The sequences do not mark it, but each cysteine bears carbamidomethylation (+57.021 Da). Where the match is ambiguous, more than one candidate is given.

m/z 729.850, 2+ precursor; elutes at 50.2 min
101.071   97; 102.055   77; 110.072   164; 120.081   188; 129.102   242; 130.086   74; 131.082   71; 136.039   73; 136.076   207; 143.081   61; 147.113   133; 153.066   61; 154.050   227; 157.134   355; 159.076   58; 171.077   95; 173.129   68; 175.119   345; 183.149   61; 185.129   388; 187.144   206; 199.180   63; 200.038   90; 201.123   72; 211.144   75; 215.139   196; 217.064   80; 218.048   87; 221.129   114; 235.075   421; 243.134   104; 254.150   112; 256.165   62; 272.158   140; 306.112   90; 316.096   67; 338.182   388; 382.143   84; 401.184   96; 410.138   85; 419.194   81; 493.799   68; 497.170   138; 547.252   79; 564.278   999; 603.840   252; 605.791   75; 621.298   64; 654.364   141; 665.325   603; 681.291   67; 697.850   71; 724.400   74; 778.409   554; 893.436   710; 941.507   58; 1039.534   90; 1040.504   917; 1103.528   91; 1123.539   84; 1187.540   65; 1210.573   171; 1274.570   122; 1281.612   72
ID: IASM(+15.99)FDLTPEYR, confident
Mods: oxidation on M4; Chemical formula: C65H99N15O21S; Calculated monoisotopic mass: 1457.6861 Da; Intensity explained: 73%; Cleavages seen: 9 of 11; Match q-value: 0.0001; Protein match: Dedicator of cytokinesis protein 8 (Dock8, Q8C147)
Assignments:
101.071   97 = none; 102.055   77 = immonium E; 110.072   164 = none; 120.081   188 = immonium F; 129.102   242 = none; 130.086   74 = none; 131.082   71 = internal-AS-CO; 136.039   73 = none; 136.076   207 = immonium Y; 143.081   61 = none; 147.113   133 = none; 153.066   61 = none; 154.050   227 = none; 157.134   355 = a2; 159.076   58 = internal-AS; 171.077   95 = none; 173.129   68 = none; 175.119   345 = y1; 183.149   61 = none; 185.129   388 = b2; 187.144   206 = internal-LT-CO; 199.180   63 = none; 200.038   90 = none; 201.123   72 = none; 211.144   75 = none; 215.139   196 = internal-LT; 217.064   80 = internal-SM(+15.99)-H2O; 218.048   87 = none; 221.129   114 = none; 235.075   421 = internal-SM(+15.99); 243.134   104 = none; 254.150   112 = b3-H2O; 256.165   62 = none; 272.158   140 = b3; 306.112   90 = internal-ASM(+15.99); 316.096   67 = none; 338.182   388 = y2; 382.143   84 = internal-SM(+15.99)F; 401.184   96 = b4-H2O; 410.138   85 = internal-M(+15.99)FD; 419.194   81 = b4; 493.799   68 = none; 497.170   138 = internal-SM(+15.99)FD; 547.252   79 = y4-NH3; 564.278   999 = y4; 603.840   252 = none; 605.791   75 = none; 621.298   64 = none; 654.364   141 = none; 665.325   603 = y5; 681.291   67 = b6; 697.850   71 = p-CH4SO²⁺; 724.400   74 = none; 778.409   554 = y6; 893.436   710 = y7; 941.507   58 = none; 1039.534   90 = none; 1040.504   917 = y8; 1103.528   91 = none; 1123.539   84 = y9-CH4SO; 1187.540   65 = y9; 1210.573   171 = y10-CH4SO; 1274.570   122 = y10; 1281.612   72 = y11-CH4SO

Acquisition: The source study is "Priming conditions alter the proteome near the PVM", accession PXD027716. The biological source of the sample is Mus musculus. Sample details: strain: T. gondii ME49 expressing GFP and luciferase; material: bone marrow-derived dendritic cells; treatment: Toxoplasma gondii infection; time: 2 h post-infection. For digestion, trypsin was used. Acquired on Q Exactive HF with HCD.